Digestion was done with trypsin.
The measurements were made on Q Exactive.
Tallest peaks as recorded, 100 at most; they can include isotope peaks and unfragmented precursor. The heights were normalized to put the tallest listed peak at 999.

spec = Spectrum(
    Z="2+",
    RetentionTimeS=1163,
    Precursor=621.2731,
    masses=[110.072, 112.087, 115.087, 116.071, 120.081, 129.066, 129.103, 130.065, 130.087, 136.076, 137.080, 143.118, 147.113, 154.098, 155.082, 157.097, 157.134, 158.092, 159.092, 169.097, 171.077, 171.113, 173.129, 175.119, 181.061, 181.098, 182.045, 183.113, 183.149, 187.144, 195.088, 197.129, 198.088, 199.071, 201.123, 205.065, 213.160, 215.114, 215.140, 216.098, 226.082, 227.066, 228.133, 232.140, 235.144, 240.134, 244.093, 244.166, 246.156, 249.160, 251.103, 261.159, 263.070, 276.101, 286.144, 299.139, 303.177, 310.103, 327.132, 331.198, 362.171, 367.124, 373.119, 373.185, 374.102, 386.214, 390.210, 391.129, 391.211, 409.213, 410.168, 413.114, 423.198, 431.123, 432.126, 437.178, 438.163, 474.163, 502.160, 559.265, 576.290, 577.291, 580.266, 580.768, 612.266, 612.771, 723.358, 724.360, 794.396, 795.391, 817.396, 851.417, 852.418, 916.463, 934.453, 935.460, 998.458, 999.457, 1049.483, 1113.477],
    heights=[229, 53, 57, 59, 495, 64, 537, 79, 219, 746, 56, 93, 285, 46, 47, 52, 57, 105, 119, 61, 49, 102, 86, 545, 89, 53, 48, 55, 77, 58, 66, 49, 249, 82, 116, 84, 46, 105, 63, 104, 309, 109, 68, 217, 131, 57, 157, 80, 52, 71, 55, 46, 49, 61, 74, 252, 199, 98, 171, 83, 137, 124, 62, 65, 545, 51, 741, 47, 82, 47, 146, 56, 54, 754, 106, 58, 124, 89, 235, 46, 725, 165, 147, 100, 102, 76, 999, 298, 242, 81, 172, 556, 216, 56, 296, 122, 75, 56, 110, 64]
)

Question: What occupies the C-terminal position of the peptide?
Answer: Arginine [R].

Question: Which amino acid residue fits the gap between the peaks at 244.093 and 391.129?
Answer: The gap is 147.036, which matches methionine (M) with oxidation, residue mass 147.035.

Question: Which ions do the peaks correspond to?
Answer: 175.119: y(1); 232.140: y(2); 303.177: y(3); 390.210: y(4); 576.290: y(5); 723.358: y(6); 794.396: y(7); 851.417: y(8); 998.458: y(9); 1113.477: y(10); 244.093: b(2); 391.129: b(3); 158.092: y(1)-NH3; 215.114: y(2)-NH3; 373.185: y(4)-NH3; 559.265: y(5)-NH3; 934.453: y(9)-CH4SO; 1049.483: y(10)-CH4SO; 226.082: b(2)-H2O; 227.066: b(2)-NH3; 327.132: b(3)-CH4SO; 373.119: b(3)-H2O; 374.102: b(3)-NH3; 431.123: b(4)-NH3; 502.160: b(5)-NH3; 216.098: a(2); 612.266: precursor-H2O(2+); 129.066: internal GA; 205.065: internal M[Oxidation]G; 263.070: internal DM[Oxidation]; 276.101: internal M[Oxidation]GA; 112.087: immonium R-NH3; 120.081: immonium F; 159.092: immonium W; 391.211: y(4) isotope; 432.126: b(4)-NH3 isotope; 577.291: y(5) isotope; 612.771: precursor-H2O(2+) isotope; 724.360: y(6) isotope; 852.418: y(8) isotope; 935.460: y(9)-CH4SO isotope; 999.457: y(9) isotope

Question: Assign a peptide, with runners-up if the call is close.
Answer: QDM[Oxidation]GAFWSAGR
Posterior probability: 0.99

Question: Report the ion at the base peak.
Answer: Assignment for m/z 723.358: y(6), i.e. the last 6 residues (FWSAGR), charge 1+.

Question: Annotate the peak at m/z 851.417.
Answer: It is y(8) at m/z 851.417: the last 8 residues (GAFWSAGR), charge 1+.

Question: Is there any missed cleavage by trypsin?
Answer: Missed sites: 0.